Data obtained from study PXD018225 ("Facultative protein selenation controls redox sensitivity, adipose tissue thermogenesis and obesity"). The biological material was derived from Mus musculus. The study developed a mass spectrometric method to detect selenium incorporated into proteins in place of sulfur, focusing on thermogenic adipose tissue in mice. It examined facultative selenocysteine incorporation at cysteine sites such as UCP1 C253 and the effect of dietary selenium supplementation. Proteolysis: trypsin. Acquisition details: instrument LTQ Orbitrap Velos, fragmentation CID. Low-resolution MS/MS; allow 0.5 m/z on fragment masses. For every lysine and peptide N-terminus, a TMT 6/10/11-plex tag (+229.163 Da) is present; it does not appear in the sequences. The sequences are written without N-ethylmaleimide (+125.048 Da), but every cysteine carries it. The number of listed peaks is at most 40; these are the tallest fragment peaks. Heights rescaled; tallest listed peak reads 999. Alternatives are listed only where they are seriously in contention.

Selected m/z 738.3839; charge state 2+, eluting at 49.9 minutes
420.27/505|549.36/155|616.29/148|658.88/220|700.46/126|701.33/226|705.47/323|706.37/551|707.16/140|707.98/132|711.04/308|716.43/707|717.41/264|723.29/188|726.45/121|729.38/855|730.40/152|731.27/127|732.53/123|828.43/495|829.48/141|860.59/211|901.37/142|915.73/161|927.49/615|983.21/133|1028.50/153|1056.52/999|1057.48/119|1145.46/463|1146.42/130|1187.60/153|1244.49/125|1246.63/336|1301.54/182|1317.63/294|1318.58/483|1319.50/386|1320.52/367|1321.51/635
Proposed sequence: TGCLVVEMGGR 0.99
Chemical formula: C59[13C]4H107N16[15N]O19S2 | Calculated mass: 1474.7475 Da | Mass error: +3.9 ppm | Bonds covered: 8 of 10 | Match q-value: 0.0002 | Protein: Large ribosomal subunit protein uL16m (Mrpl16, Q99N93) | Neutral mass: 1474.753 Da
Marked peaks: b7 1056.52 | b6 927.49 | y4 420.27 | b5 828.43 | y10 1145.46 | a4 701.33 | y8 860.59 | b10 1301.54 | y5 549.36 | a7 1028.50 | b8 1187.60 | b3 616.29 | b5 M+1 829.48 | y10 M+1 1146.42 | b9 1244.49 | b7 M+1 1057.48